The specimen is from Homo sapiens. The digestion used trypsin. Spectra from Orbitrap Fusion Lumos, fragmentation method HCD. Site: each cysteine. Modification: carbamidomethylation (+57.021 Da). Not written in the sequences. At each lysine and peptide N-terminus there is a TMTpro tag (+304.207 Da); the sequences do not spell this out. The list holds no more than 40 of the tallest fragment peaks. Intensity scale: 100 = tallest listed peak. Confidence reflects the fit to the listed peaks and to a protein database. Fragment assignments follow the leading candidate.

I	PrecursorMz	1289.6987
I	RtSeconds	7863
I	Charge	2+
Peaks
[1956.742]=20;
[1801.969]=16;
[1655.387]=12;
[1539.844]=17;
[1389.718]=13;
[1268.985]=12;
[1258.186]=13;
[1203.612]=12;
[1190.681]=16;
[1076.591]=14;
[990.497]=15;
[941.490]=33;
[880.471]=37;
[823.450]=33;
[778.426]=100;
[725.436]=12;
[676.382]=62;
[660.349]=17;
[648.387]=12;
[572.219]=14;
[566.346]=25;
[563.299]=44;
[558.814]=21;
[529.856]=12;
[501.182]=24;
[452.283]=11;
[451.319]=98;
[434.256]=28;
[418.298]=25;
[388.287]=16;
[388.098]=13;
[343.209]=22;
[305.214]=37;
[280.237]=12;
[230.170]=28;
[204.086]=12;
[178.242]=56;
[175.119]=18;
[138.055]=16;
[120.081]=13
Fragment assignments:
y1 +K 451.319
y2 +D 566.346
y4 +PD 778.426
y5 +Y 941.490
y7 +YV 1203.612
y9 +SV 1389.718
b1 +E 434.256
b2 +E 563.299
b3 +I 676.382
b4 +F 823.450
b5 +G 880.471
b7 +PV 1076.591
a3 648.387
immonium F 120.081
intact tag 305.214
Plausible peptides: {"EEIFGPVLSVYVYPDDK": "near certain, 99%"}
Modifications: only the fixed ones
Chemical formula: C109[13C]14H186N20[15N]4O35
Theoretical neutral mass: 2577.3864 Da
Bonds covered: 12 of 16
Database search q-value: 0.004
Protein's organism: Homo sapiens
Neutral mass: 2577.383 Da